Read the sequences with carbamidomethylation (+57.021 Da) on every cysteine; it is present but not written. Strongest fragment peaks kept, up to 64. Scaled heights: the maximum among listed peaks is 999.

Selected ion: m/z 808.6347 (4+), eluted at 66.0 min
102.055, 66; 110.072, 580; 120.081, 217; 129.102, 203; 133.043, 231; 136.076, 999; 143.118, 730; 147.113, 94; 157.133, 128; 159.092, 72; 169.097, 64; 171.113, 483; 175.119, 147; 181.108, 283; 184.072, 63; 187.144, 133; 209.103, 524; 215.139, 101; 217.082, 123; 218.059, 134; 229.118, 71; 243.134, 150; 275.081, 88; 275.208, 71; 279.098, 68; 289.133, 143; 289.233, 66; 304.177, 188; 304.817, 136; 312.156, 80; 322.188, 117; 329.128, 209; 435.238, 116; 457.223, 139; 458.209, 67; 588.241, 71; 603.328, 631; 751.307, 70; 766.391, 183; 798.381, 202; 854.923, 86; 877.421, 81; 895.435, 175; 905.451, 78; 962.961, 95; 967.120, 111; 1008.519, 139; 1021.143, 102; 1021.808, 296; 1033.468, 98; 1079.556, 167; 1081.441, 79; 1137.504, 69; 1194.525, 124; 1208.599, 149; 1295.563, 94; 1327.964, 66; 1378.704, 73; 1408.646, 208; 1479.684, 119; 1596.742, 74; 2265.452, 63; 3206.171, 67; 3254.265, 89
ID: VAYDTAHYCLLDTLGCGLEALEYPACKK
Estimated confidence: secure, 99%
Not ruled out: none
PTMs: only the fixed ones
Formula: C142H219N35O45S3
Monoisotopic mass: 3230.5086 Da
Share of listed intensity explained: 75%
Bond coverage: 17 of 27
From protein: 2-methylcitrate dehydratase (prpD, Q8X693)
Species: Escherichia coli
Neutral mass: 3230.510 Da
Residues the ladder does not order: V1-A2, Y3-C9, G15-C16, G17-L18, P24-A25
Peak annotations:
m/z 102.055: immonium E
m/z 110.072: immonium H
m/z 129.102: y1-H2O
m/z 133.043: immonium C(cam)
m/z 136.076: immonium Y
m/z 143.118: a2
m/z 147.113: y1
m/z 169.097: int(PA)
m/z 171.113: b2
m/z 181.108: int(AH-CO)
m/z 187.144: int(TL-CO)
m/z 209.103: int(AH)
m/z 215.139: int(TL)
m/z 217.082: int(DT)
m/z 218.059: int(GC)
m/z 229.118: int(LD)
m/z 243.134: int(LE)
m/z 275.081: int(GCG)
m/z 275.208: y2
m/z 279.098: int(YD)
m/z 289.133: int(CK)
m/z 329.128: int(PAC)
m/z 435.238: y3
m/z 457.223: int(PACK)
m/z 603.328: y5
m/z 766.391: y6
m/z 798.381: y14(2+)
m/z 854.923: y15(2+)
m/z 877.421: y7-H2O
m/z 895.435: y7
m/z 905.451: y16(2+)
m/z 962.961: y17(2+)
m/z 1008.519: y8
m/z 1021.143: y26(3+)
m/z 1079.556: y9
m/z 1081.441: b9
m/z 1194.525: b10
m/z 1208.599: y10
m/z 1378.704: y12

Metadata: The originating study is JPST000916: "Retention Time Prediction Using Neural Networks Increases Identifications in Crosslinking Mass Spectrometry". Sample source (organism): Escherichia coli. The sample: strain: K-12 BW25113; material: cell lysate (soluble high molecular weight proteome); treatment: crosslinked with disuccinimidyl suberate; extract: SEC fractions pooled, SCX and hSAX fractionation; fraction: SCX 18, hSAX 10. The enzyme used for digestion was trypsin. MS/MS acquired on Q Exactive.